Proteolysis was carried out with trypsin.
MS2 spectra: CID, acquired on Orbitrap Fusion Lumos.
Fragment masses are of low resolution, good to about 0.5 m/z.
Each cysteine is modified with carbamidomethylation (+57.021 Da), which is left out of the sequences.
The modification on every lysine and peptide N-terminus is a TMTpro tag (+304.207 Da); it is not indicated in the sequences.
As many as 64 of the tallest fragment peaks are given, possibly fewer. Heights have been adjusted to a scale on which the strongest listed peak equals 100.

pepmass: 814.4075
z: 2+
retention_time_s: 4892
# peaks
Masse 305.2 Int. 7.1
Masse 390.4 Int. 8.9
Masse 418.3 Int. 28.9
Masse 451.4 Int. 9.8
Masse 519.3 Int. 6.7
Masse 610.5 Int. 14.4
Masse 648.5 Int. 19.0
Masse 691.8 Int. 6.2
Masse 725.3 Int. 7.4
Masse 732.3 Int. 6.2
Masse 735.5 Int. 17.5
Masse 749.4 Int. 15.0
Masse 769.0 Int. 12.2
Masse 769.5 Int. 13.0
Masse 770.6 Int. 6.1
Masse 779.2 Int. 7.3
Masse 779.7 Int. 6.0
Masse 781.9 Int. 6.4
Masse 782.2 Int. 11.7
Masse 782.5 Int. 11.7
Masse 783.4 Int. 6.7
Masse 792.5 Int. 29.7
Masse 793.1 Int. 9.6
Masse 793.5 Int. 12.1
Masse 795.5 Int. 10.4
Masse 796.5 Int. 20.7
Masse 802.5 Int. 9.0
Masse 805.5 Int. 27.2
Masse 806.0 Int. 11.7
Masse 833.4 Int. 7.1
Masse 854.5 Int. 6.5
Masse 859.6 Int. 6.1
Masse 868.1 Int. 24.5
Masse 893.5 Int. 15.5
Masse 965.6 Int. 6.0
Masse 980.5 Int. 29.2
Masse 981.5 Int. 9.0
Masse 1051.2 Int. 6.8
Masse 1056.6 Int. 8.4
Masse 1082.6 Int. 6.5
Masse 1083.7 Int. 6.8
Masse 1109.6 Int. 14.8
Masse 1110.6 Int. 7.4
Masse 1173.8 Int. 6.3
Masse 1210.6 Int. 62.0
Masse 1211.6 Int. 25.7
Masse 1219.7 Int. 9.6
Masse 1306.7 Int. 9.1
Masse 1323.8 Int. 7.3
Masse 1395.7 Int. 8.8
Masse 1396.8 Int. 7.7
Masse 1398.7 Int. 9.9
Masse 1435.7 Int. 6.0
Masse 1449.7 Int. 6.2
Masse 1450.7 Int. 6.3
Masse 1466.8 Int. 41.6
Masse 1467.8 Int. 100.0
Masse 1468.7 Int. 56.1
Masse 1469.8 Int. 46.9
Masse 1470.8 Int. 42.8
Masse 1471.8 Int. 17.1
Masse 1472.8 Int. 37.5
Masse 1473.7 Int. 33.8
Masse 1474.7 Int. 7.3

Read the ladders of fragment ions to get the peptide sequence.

A precursor at m/z 814.4075 with charge 2+ means a neutral mass of 1626.800 Da.

y ions in order from the C-terminus, measured from water plus a proton (19.018):
y? 732.3: +713.3 = an open gap
y? 833.4: +101.1 = T
y? 980.5: +147.1 = F
y? 1109.6: +129.1 = E
y? 1210.6: +101.0 = T
MH+ - last y ion: 417.2 = L/I with the terminal +304.21

From the N-terminus, the b series, with one proton (1.007) as its origin:
b1 418.3: +417.3 = L/I with the terminal +304.21
b2 519.3: +101.0 = T
b3 648.5: +129.2 = E
b4 795.5: +147.0 = F
b6 1056.6: +261.1 = tentatively C(+57.02) + T, or F + N, or M(+15.99) + N, order unknown
b7 1219.7: +163.1 = Y
b8 1306.7: +87.0 = S
What is left from the last b ion to MH+ less water: 303.1 = tentatively F + R, or M(+15.99) + R, order unknown

Across the two ladders, b 1056.6 to the complement of y 732.3: 160.1 = C(+57.02)

Putting the steps together: LTEFTCYS<303.1>. This is not a full sequence. L stands for leucine or isoleucine, which have the same mass.

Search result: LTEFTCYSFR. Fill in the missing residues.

303.1: FR, 303.170 by calculation
Whole peptide: calculated 1626.804 Da, measured 1626.800.

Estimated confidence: secure
What each peak is: y5 732.3, y6 833.4, y7 980.5, y8 1109.6, y9 1210.6, b1 418.3, b2 519.3, b3 648.5, b4 795.5, b6 1056.6, b7 1219.7, b8 1306.7, y2-NH3 305.2, b9-H2O 1435.7, a1 390.4, p-H2O^2 805.5, y7 isotope 981.5, y8 isotope 1110.6, y9 isotope 1211.6